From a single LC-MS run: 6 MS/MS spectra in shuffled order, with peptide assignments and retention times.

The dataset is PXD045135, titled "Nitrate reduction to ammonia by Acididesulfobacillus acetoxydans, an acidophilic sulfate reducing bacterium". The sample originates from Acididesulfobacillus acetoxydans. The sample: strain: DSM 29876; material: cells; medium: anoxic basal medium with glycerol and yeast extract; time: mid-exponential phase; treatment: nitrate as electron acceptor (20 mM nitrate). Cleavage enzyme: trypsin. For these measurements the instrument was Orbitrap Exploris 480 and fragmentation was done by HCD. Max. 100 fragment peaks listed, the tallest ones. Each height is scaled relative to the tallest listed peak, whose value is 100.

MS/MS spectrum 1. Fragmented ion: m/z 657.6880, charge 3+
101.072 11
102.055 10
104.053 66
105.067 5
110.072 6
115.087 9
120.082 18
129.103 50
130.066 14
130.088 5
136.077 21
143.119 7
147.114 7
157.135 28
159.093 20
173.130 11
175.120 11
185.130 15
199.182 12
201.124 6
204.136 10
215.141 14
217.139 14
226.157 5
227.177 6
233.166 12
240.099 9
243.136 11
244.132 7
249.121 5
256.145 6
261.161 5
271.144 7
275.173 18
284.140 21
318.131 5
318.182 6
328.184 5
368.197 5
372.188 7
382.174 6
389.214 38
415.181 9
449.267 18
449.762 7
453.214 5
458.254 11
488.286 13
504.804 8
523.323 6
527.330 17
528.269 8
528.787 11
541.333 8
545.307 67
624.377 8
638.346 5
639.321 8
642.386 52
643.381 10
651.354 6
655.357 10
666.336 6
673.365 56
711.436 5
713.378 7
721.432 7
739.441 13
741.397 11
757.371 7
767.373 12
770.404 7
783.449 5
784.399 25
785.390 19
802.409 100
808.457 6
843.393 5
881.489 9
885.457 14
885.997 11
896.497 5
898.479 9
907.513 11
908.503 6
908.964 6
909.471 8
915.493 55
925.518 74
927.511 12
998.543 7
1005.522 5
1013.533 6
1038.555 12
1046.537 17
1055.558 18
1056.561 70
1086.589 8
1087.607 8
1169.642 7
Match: ALDKLTPWMIEQGVNAGK (confidence 0.99)
Matched peaks:
imm Q	101.072
imm E	102.055
imm M	104.053
y1-H2O+	129.103
y1-NH3+	130.088
y1+	147.114
a2+	157.135
imm W	159.093
b2+	185.130
y2+	204.136
int. LT	215.141
int. IE	243.136
int. DK	244.132
int. PW-CO	256.145
int. GVN	271.144
y3+	275.173
int. PW	284.140
int. WM	318.131
y4-NH3+	372.188
y4+	389.214
int. PWM	415.181
y9++	458.254
y5+	488.286
b5-H2O+	523.323
int. PWMI	528.269
b9++	528.787
b5+	541.333
y6+	545.307
b6-H2O+	624.377
b6+	642.386
y7+	673.365
b7-H2O+	721.432
b7+	739.441
y8-H2O+	784.399
y8-NH3+	785.390
y8+	802.409
y16-NH3++	885.457
b8-H2O+	907.513
b8-NH3+	908.503
y9+	915.493
b8+	925.518
b9-H2O+	1038.555
y10+	1046.537
b9+	1056.561
b10+	1169.642
RT (min): 30.4

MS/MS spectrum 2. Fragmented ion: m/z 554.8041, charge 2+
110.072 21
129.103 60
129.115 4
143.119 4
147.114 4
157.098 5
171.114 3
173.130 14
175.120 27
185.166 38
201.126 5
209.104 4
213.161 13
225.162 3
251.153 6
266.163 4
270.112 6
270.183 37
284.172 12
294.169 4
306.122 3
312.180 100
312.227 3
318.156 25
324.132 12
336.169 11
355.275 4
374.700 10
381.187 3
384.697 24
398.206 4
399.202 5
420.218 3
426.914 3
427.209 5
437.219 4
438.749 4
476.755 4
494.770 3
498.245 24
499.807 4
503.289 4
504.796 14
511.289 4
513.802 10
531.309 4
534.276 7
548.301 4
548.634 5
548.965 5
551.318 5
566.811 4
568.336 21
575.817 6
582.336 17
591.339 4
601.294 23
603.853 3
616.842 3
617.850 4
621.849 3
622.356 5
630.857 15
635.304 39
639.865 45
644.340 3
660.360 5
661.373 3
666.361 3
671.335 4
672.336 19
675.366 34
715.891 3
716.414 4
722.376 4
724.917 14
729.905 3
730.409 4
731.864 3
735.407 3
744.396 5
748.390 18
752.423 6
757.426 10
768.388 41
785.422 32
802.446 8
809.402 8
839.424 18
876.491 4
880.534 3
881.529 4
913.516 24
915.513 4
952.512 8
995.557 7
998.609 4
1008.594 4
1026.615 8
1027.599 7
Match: GVIAPHIMDR (confidence 0.99)
Matched peaks:
imm H	110.072
a2+	129.103
imm R	129.115
b2+	157.098
y1+	175.120
b3+	270.183
y5++	336.169
y6++	384.697
y7++	420.218
y8++	476.755
y4+	534.276
y5+	671.335
y6+	768.388
y7+	839.424
y8+	952.512
Looks chimeric with: SLREDALKLHADHR (3+, m/z 554.30): b2+ 201.126, y2+ 312.180, y3+ 427.209, y4+ 498.245, b5+ 601.294, y5+ 635.304, b6+ 672.336, y6+ 748.390, b7+ 785.422, y7+ 876.491, b8+ 913.516
RT (min): 16.0

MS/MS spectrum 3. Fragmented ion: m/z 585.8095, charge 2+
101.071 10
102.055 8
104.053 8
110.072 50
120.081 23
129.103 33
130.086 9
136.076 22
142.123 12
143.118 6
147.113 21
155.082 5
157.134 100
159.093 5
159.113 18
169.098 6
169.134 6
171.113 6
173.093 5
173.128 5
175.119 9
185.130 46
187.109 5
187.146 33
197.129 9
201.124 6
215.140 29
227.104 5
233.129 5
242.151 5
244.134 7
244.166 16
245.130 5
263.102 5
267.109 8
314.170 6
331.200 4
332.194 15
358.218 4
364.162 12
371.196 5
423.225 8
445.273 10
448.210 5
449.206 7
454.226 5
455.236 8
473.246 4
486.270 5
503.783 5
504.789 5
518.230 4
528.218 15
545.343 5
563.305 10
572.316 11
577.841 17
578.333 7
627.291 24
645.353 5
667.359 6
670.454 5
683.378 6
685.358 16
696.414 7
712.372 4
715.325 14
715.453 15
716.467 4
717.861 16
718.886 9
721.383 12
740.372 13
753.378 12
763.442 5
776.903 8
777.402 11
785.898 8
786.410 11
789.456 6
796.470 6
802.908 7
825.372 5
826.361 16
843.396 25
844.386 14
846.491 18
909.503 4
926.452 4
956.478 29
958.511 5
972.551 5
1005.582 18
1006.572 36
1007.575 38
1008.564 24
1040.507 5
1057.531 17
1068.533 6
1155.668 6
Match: LTLQEYFEK (confidence 0.99)
Matched peaks:
imm Q	101.071
imm E	102.055
imm F	120.081
y1-H2O+	129.103
y1-NH3+	130.086
imm Y	136.076
y1+	147.113
a2+	187.146
b2-H2O+	197.129
b2+	215.140
int. LQE	371.196
y3+	423.225
y5+	715.325
y6-H2O+	825.372
y6-NH3+	826.361
y6+	843.396
y7+	956.478
y8-NH3+	1040.507
y8+	1057.531
Looks chimeric with: HGADFVLVAPNRIDYMDVSPK (4+, m/z 586.80): y2+ 244.166, y3+ 331.200, b5+ 528.218, b6+ 627.291, b7+ 740.372
RT (min): 29.6

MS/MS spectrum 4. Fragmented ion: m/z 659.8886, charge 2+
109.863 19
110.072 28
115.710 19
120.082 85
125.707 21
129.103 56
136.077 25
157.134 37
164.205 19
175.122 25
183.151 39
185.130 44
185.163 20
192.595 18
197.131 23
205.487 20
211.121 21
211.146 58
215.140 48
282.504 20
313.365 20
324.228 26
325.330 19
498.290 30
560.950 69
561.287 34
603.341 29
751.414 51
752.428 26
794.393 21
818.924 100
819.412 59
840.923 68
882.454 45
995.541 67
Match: IPLLMSLATGFR (confidence 0.99)
Matched peaks:
imm F	120.082
y1+	175.122
a2+	183.151
b2+	211.146
b3+	324.228
y11++	603.341
y7+	751.414
y8+	882.454
y9+	995.541
RT (min): 44.9

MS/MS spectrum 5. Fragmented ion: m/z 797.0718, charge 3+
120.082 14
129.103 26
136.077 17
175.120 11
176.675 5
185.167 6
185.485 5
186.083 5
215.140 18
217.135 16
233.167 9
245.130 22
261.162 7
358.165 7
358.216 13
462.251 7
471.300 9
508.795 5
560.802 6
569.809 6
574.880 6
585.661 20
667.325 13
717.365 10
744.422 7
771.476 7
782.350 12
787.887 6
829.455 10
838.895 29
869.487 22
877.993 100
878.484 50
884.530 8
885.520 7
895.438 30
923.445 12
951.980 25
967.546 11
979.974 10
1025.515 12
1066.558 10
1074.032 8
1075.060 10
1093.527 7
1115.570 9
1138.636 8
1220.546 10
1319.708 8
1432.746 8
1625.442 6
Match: EIPFLILDDLGAHNYTDWTR (confidence 0.99)
Matched peaks:
imm F	120.082
imm Y	136.077
y1+	175.120
a2+	215.140
int. IPF	358.216
y3+	462.251
int. IPFL	471.300
y11++	667.325
y13++	782.350
y14++	838.895
y15++	895.438
y16++	951.980
y17++	1025.515
y18++	1074.032
y10+	1220.546
RT (min): 45.9

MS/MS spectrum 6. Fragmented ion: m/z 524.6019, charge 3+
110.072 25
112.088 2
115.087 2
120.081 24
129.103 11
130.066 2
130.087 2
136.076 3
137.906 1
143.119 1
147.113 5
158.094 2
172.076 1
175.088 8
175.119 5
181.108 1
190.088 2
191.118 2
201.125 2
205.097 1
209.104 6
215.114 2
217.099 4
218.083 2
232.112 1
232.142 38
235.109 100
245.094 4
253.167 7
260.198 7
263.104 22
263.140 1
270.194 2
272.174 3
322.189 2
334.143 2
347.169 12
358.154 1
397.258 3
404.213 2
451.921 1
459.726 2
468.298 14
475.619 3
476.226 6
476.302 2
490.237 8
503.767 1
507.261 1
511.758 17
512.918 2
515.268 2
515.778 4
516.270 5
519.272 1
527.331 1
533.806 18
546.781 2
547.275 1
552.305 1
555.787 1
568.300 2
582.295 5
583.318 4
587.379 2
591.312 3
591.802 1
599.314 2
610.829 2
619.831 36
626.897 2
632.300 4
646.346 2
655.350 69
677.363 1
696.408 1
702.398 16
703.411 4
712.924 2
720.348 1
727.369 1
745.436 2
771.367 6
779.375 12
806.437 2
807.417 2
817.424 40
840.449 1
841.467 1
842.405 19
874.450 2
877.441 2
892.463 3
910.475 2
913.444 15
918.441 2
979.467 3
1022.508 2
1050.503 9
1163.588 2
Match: DFAGDDRVIDAHIK (confidence 0.99)
Matched peaks:
imm H	110.072
imm R-NH3	112.088
imm F	120.081
y1-H2O+	129.103
y1-NH3+	130.087
y1+	147.113
int. AH-CO	181.108
int. AH	209.104
a2+	235.109
b2-H2O+	245.094
y2+	260.198
b2+	263.104
int. AHI	322.189
b3+	334.143
y3+	397.258
y4+	468.298
y9++	533.806
y5+	583.318
y11-H2O++	610.829
y11++	619.831
y12-H2O++	646.346
y12++	655.350
y6+	696.408
Looks chimeric with: LRFGLDDGR (2+, m/z 524.78): y1+ 175.119, y2+ 232.142, b2+ 270.194, y3+ 347.169, y6+ 632.300, b6+ 702.398, y7+ 779.375, b7+ 817.424, b8+ 874.450
RT (min): 19.0